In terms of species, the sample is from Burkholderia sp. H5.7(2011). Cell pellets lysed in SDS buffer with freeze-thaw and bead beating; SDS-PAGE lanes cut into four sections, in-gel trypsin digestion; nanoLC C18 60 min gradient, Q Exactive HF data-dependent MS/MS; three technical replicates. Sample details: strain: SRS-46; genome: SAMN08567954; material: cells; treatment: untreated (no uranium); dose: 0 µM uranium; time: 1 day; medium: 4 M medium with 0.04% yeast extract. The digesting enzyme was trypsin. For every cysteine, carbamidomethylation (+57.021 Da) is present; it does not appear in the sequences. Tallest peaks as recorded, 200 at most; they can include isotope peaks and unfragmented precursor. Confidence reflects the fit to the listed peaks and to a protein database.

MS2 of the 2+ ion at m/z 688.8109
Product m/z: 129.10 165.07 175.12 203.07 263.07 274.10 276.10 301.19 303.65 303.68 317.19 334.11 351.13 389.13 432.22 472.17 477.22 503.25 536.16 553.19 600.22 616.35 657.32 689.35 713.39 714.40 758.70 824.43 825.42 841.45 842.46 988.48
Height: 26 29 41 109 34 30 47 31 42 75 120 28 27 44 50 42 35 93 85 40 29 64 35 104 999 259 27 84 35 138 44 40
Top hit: SDSDMQPLADAAR (99%)
Formula: C54H89N17O23S; Calculated monoisotopic mass: 1375.6038 Da; Intensity explained: 71%; Precursor neutral mass: 1375.607 Da
Labelled peaks:
- 175.12: y1
- 203.07: b2
- 317.19: y3
- 334.11: internal-SDM
- 432.22: y4
- 503.25: y5
- 536.16: b5
- 713.39: y7
- 714.40: y7 13C
- 824.43: y8-NH3
- 841.45: y8
- 842.46: y8 13C